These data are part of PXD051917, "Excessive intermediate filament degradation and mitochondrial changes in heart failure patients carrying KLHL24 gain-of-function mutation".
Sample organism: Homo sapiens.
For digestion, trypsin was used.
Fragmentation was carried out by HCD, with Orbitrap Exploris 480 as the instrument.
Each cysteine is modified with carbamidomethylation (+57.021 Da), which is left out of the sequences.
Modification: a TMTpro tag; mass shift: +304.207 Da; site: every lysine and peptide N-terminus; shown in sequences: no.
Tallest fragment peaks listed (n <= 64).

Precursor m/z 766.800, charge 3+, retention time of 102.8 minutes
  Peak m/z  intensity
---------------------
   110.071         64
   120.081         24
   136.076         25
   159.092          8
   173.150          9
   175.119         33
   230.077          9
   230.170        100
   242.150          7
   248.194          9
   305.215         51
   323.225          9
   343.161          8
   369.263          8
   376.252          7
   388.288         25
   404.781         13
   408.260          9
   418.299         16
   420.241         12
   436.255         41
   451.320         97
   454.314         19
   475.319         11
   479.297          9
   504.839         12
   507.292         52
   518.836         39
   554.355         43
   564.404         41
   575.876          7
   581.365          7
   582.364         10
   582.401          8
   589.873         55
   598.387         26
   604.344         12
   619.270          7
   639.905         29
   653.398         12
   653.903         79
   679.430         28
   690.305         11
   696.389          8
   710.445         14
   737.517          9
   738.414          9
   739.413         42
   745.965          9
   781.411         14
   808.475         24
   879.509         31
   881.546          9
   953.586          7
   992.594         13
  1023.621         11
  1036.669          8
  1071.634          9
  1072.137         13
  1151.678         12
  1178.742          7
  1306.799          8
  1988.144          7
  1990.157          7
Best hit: KAVEAAQLAEDLK
P(correct): 99%
Modifications: only the fixed ones | Formula: C84[13C]21H179N19[15N]6O30 | Monoisotopic mass: 2297.3776 Da | Bonds covered: 12 of 12 | Protein: E3 ubiquitin-protein ligase BRE1B (RNF40, O75150) | Location: 862-874 | Neutral mass: 2297.378 Da
Peaks accounted for:
- 451.320: y1
- 564.404: y2
- 679.430: y3
- 808.475: y4
- 879.509: y5
- 992.594: y6
- 696.389: y10++
- 737.517: b1
- 369.263: b1++
- 404.781: b2++
- 454.314: b3++
- 1036.669: b4
- 518.836: b4++
- 554.355: b5++
- 1178.742: b6
- 589.873: b6++
- 1306.799: b7
- 653.903: b7++
- 710.445: b8++
- 745.965: b9++
- 581.365: b6-NH3++
- 242.150: int QL
- 305.215: whole tag